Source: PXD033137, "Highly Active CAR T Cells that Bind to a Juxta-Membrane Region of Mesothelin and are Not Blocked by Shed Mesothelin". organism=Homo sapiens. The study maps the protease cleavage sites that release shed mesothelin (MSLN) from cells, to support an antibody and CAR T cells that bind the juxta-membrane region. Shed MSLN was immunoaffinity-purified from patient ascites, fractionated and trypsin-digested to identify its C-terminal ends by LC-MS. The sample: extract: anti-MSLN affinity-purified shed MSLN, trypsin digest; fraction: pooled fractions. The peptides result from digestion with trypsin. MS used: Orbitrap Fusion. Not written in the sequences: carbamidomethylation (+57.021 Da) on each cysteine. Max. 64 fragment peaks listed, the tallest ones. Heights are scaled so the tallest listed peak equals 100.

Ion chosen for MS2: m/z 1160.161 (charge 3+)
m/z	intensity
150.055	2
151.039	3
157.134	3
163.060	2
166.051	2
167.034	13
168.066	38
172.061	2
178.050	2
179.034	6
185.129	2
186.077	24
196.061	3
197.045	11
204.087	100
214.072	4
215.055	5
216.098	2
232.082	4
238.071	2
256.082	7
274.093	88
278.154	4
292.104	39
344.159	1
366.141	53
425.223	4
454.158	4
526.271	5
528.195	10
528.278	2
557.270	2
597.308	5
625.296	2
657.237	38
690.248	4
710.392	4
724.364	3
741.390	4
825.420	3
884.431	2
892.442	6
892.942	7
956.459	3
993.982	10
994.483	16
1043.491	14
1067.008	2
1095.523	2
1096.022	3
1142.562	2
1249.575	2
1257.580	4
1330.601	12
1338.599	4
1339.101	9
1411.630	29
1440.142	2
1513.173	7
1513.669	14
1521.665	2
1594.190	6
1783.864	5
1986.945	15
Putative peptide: ALSQQN(HexNAc3Hex4Fuc1NeuAc1)VSMDLATFMK
Reliability: 90%
Chemical formula: C141H232N24O72S2 | Share of listed intensity explained: 78% | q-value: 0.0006 | Taxon: Homo sapiens | Neutral mass: 3477.461 Da
Fragment assignments:
  157.134 a2
  168.066 ox HexNAc-2H2O
  185.129 b2
  186.077 ox HexNAc-H2O
  204.087 ox HexNAc
  216.098 int. SQ
  274.093 ox NeuAc-H2O
  278.154 y2
  292.104 ox NeuAc
  344.159 int. SQQ
  366.141 ox HexHexNAc
  425.223 y3
  526.271 y4
  528.195 ox Hex2HexNAc
  528.278 b5
  597.308 y5
  625.296 b6-NH3
  657.237 ox HexHexNAcNeuAc
  710.392 y6
  724.364 b7-NH3
  741.390 b7
  825.420 y7
  892.442 Y0²⁺
  892.942 Y0²⁺ 13C
  956.459 y8
  993.982 Y1²⁺
  994.483 Y1²⁺ 13C
  1043.491 y9
  1067.008 Y1+Fuc²⁺
  1095.523 Y2²⁺
  1096.022 Y2²⁺ 13C
  1142.562 y10
  1257.580 Y4²⁺
  1338.599 Y5²⁺
  1339.101 Y5²⁺ 13C
  1783.864 Y0
  1986.945 Y1